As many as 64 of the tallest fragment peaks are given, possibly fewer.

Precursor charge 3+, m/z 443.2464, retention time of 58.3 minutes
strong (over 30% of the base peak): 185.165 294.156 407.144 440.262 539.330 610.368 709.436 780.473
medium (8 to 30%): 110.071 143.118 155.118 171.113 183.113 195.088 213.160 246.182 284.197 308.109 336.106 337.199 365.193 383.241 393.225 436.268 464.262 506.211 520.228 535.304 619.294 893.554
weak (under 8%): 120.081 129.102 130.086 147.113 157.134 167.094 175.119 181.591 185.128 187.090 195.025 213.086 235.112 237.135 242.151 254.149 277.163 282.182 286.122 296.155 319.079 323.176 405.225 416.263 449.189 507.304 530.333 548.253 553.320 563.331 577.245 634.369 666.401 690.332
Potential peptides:
#1 VLC[Cysteinyl]LAVAVGHVK | probable
Modifications: cysteinylation on C3 | Chemical formula: C58H102N16O15S2 | Error: +1.6 ppm | Matched intensity: 76% | Cleavages seen: 10 of 11 | From protein: Large ribosomal subunit protein uL1 (RPL10A, P62906) | Location: 162-173 | Taxon: Homo sapiens | Observed mass: 1326.717 Da
Peak identities: y1+ +K 147.113 | y2+ +V 246.182 | y3+ +H 383.241 | y4+ +G 440.262 | y5+ +V 539.330 | y6+ +A 610.368 | y7+ +V 709.436 | y8+ +A 780.473 | y9+ +L 893.554 | b2+ +VL 213.160 | b4+ +C[Cysteinyl]L 548.253 | b5+ +A 619.294 | y1-H2O+ 129.102 | y1-NH3+ 130.086 | a2+ 185.165 | int AV-CO 143.118 | int LA-CO 157.134 | int GH-CO 167.094 | int AV 171.113 | int LA 185.128 | int GH 195.088 | int HV 237.135 | int AVA 242.151 | int LAV 284.197 | int VGH 294.156 | int LC[Cysteinyl]-CO 308.109 | int LC[Cysteinyl] 336.106 | int AVGH 365.193 | int VGHV 393.225 | int C[Cysteinyl]LA 407.144 | int LC[Cysteinyl]L 449.189 | int C[Cysteinyl]LAV 506.211 | int LC[Cysteinyl]LA 520.228 | Imm-H 110.071

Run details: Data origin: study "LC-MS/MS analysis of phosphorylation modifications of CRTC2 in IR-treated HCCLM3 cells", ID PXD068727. This one is from Homo sapiens. The protein sample was treated with trypsin for digestion. Acquisition details: instrument Orbitrap Eclipse, fragmentation HCD.